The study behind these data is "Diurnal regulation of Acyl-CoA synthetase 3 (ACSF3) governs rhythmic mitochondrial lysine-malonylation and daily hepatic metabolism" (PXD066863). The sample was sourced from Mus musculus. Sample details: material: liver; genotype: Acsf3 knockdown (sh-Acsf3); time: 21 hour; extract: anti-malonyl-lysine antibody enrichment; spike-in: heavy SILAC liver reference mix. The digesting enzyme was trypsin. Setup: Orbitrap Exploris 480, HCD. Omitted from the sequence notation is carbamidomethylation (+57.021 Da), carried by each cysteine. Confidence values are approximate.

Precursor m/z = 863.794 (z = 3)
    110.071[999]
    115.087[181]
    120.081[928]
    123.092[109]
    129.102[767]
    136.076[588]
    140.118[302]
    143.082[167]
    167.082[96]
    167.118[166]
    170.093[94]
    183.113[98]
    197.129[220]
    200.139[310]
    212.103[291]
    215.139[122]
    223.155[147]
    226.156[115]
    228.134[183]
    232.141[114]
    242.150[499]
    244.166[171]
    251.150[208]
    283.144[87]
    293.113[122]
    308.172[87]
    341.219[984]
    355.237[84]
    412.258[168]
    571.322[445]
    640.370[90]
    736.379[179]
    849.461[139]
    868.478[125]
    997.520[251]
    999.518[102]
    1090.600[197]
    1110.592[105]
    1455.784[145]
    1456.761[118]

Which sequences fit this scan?
AAVLWELHK(+86.00)PFTIEDIEVAPPK
Certainty: 0.99

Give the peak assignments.
110.07 = H immonium, 341.22 = y3, 120.08 = F immonium, 129.10 = y1-H2O, 242.15 = b3, 997.52 = y9, 197.13 = internal TI-H2O, 251.15 = internal LH, 115.09 = a2, 244.17 = y2, 412.26 = y4, 143.08 = b2, 223.16 = internal LH-CO, 1455.78 = y13, 868.48 = y8, 215.14 = internal TI, 226.16 = y2-H2O, 1110.59 = y10, 640.37 = y6, 355.24 = b4

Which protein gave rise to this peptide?
Alcohol dehydrogenase 1 (Adh1, P00329), residues 12 to 33.

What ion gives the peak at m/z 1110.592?
The identity of the m/z 1110.592 peak is y10: the last 10 residues (IEDIEVAPPK), charge 1+.

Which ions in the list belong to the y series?
y2, y3, y4, y6, y8, y9, y10 and y13.

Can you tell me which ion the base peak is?
Ion: H immonium. m/z: 110.071. Corresponds to the immonium ion of histidine.